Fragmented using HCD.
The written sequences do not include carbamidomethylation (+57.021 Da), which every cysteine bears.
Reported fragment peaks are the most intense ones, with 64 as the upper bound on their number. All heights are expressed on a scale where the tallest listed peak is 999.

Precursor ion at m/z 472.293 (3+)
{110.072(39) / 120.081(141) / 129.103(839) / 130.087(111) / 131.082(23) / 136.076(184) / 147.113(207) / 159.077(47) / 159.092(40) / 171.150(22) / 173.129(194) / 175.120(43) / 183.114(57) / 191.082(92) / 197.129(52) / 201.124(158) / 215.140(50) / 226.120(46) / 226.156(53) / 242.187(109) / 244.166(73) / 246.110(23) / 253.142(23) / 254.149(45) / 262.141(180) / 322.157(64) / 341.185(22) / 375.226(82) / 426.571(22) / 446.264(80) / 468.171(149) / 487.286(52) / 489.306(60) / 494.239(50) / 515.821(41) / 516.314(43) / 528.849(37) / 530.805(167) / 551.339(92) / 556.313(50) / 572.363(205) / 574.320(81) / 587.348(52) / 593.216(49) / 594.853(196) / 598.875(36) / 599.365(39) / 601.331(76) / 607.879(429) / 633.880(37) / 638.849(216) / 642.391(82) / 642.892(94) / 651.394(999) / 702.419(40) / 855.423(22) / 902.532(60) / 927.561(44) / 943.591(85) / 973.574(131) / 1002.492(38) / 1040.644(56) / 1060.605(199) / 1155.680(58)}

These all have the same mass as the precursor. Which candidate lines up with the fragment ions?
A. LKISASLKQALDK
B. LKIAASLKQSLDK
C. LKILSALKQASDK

Candidate A, LKISASLKQALDK. b and y ions matched in the spectrum: 15 for A, 9 for B and 7 for C.

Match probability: 99%
Peak identities: y12^2+ 651.394 | y1-18 129.103 | y1 147.113 | y10 1060.605 | IS-28 internal 173.129 | y2 262.141 | y10^2+ 530.805 | IS internal 201.124 | y9 973.574 | y1-17 130.087 | b2 242.187 | y12-18^2+ M+1 642.892 | y3 375.226 | y12-18^2+ 642.391 | y5 574.320 | y4 446.264 | y8 902.532 | y11-18 1155.680 | IS-18 internal 183.114 | b10 1040.644 | y9^2+ 487.286 | y11^2+ 587.348 | y5-18 556.313 | SA internal 159.077 | y6 702.419 | SA-28 internal 131.082 | SAS internal 246.110